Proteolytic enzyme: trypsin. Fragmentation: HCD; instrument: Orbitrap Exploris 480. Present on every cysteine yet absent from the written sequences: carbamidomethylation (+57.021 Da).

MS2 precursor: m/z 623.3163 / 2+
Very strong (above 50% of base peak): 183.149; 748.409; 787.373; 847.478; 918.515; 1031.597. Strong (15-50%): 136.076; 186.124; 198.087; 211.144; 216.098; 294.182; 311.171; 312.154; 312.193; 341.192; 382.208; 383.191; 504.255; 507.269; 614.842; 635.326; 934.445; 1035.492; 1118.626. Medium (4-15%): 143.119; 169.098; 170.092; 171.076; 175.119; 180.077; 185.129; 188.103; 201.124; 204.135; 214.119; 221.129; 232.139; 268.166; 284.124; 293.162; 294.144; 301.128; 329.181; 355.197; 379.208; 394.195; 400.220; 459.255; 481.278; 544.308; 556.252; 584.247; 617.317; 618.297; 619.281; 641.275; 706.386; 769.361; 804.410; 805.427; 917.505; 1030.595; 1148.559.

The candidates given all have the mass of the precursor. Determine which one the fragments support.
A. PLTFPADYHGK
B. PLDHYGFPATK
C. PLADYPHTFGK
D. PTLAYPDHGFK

A.

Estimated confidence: 0.99
Annotated peaks:
m/z 204.135: y2
m/z 341.192: y3
m/z 504.255: y4
m/z 619.281: y5
m/z 787.373: y7
m/z 394.195: y7(2+)
m/z 934.445: y8
m/z 1035.492: y9
m/z 1148.559: y10
m/z 211.144: b2
m/z 312.193: b3
m/z 459.255: b4
m/z 186.124: y2-H2O
m/z 769.361: y7-H2O
m/z 294.182: b3-H2O
m/z 183.149: a2
m/z 284.124: internal-PAD
m/z 584.247: internal-PADYH
m/z 136.076: imm Y